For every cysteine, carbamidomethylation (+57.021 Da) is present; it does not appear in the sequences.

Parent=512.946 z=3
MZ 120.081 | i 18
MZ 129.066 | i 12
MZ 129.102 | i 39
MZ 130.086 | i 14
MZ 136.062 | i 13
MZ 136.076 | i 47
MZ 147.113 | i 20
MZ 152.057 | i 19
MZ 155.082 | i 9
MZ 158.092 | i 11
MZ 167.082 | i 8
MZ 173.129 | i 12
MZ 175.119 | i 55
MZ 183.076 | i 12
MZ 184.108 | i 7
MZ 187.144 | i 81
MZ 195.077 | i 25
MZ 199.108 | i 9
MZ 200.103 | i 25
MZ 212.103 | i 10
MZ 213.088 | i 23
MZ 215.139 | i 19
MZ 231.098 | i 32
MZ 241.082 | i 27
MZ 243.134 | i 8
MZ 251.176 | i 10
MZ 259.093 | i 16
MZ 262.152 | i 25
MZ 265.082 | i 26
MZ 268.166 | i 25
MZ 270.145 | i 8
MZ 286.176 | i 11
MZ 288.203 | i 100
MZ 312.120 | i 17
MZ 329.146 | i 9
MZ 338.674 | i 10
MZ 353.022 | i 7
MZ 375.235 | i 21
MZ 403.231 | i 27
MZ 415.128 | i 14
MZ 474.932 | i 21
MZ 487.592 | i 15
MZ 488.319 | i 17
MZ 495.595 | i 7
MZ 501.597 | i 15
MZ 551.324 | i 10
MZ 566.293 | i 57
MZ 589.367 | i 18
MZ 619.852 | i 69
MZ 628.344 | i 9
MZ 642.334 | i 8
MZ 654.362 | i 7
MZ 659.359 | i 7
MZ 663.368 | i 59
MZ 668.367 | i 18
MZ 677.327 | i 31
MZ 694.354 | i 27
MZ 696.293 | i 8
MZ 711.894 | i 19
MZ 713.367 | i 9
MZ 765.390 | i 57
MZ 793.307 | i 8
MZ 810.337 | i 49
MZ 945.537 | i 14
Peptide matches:
1. NPSHRPSATTLLSR - very high, 99%
Chemical formula: C64H109N23O21 | Bond coverage: 10 of 13 | Protein: Serine/threonine-protein kinase Nek3 (NEK3, P51956) | Protein positions: 241-254 | Neutral mass: 1535.816 Da | Stretches of unproven order: P6-T9
Assigned peaks:
158.09: y(1)-NH3
175.12: y(1)
184.11: a(2)
195.08: b(2)-NH3
212.10: b(2)
262.15: y(2)
375.24: y(3)
474.93: y(13)+++
488.32: y(4)
551.32: y(10)++
589.37: y(5)
619.85: y(11)++
654.36: y(12)-H2O++
663.37: y(12)++
711.89: y(13)++
945.54: y(9)
Looks chimeric with: EEAQYDLR (2+, m/z 512.24): b(2) 259.09, y(2) 288.20, y(3) 403.23, y(4) 566.29, y(5) 694.35, y(6) 765.39

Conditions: Biological source: Homo sapiens. Sample conditions: strain: MOLM-14; material: cells; genotype: NRAS G12C; extract: multiplexed kinase inhibitor bead enrichment. Digestion was done with trypsin. Precursors were fragmented using HCD; instrument: Q Exactive HF.